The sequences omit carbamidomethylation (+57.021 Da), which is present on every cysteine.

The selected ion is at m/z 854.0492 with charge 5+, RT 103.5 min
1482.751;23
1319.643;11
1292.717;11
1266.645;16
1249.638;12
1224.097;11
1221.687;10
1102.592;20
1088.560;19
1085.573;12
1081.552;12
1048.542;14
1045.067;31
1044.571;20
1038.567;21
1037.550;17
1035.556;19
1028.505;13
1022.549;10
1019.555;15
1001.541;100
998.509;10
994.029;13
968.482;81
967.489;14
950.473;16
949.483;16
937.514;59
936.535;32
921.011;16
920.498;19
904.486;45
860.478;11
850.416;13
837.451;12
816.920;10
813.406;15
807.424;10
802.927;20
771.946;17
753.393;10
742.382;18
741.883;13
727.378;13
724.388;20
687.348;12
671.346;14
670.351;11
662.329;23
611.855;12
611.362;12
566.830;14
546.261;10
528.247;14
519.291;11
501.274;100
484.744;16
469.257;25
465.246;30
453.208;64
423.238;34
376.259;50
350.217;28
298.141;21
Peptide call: not identified

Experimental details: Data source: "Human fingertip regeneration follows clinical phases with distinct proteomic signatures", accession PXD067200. Material from Homo sapiens was analysed. Experimental condition: material: wound fluid; clinical group: fingertip amputation wound; treatment: silicone finger cap. The protease here was trypsin. The mass spectrometer used for acquisition was Q Exactive HF.